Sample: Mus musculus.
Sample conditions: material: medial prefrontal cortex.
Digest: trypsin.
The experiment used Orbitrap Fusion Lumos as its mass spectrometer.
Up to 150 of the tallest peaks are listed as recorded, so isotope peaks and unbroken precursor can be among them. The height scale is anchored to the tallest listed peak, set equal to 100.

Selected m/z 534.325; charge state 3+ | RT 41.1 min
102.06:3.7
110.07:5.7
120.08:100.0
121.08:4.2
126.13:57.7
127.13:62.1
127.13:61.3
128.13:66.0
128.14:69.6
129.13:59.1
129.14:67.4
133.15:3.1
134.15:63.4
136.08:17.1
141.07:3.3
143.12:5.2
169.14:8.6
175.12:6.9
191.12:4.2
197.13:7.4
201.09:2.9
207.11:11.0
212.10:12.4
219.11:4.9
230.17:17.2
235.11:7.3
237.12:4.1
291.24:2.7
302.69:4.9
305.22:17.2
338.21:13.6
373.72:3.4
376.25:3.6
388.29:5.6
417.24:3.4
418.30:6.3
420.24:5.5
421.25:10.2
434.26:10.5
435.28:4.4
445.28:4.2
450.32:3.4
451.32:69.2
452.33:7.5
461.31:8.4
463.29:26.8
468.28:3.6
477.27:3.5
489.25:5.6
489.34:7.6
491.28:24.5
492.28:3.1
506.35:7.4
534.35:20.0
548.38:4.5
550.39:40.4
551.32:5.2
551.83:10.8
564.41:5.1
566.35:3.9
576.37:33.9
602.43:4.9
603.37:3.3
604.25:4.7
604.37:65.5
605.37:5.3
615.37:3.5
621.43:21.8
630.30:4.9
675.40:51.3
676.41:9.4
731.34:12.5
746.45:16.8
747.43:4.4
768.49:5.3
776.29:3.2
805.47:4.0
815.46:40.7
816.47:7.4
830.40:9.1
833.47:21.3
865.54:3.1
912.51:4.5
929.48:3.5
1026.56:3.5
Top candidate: (tmtpro)-EGIAASFAVK(tmtpro)
How sure: 99%
Next best: none
Mods: a TMTpro tag on the N-terminus and a TMTpro tag on K10; Theoretical neutral mass: 1599.9481 Da; Matched intensity: 78%; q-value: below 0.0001; Protein: eIF5-mimic protein 1 (Bzw2, Q91VK1); Residues: 180-189; Observed mass: 1599.953 Da; Residues the ladder does not order: none
Fragment matches:
102.06	imm. E
120.08	imm. F
121.08	imm. F 13C
126.13	tag reporter
127.13	tag reporter
127.13	tag reporter
128.13	tag reporter
128.14	tag reporter
129.13	tag reporter
129.14	tag reporter
133.15	tag reporter
134.15	tag reporter
191.12	int FA-28
207.11	int SF-28
219.11	int FA
235.11	int SF
305.22	cleaved tag
434.26	b1
451.32	y1
452.33	y1 13C
463.29	a2
491.28	b2
492.28	b2 13C
550.39	y2
576.37	a3
604.37	b3
605.37	b3 13C
621.43	y3
675.40	b4
676.41	b4 13C
746.45	b5
768.49	y4
815.46	b6-18
816.47	b6-18 13C
833.47	b6